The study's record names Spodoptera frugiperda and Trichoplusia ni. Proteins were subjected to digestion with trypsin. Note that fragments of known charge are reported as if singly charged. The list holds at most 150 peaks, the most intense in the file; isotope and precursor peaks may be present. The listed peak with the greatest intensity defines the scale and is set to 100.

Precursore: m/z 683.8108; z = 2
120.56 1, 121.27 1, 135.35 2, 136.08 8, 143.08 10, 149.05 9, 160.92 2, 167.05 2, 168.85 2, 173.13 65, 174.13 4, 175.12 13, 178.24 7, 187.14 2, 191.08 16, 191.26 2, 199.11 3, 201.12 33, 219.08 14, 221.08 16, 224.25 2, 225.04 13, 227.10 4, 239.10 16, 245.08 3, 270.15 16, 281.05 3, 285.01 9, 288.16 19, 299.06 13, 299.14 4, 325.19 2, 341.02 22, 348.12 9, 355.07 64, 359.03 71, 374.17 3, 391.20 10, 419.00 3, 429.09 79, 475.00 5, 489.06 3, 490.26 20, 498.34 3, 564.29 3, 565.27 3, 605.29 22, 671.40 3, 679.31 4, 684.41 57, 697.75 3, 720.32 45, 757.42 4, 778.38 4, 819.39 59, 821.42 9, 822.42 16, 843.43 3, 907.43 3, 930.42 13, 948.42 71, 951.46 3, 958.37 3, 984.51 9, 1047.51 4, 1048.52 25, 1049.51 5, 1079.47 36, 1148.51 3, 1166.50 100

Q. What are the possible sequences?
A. SLSMEVDDVSER (near certain, 99%)

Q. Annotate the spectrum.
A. y10 1166.50, y8 948.42, a2 173.13, y7 819.39, y6 720.32, y9 1079.47, b2 201.12, y5 605.29, y4 490.26, b3 288.16, b3-H2O 270.15, int(SM-CO) 191.08, int(SM) 219.08, y1 175.12, y8-H2O 930.42, y3 391.20, int(SME) 348.12, a2 M+1 174.13, y3-NH3 374.17

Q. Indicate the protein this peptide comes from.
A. Ubiquitin conjugation factor E4 B (LOC118272028, A0A9R0DM84, Spodoptera frugiperda), residues 196 to 207; number of other genes with the same peptide: 2.

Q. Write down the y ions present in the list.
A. y1, y3, y4, y5, y6, y7, y8, y9 and y10.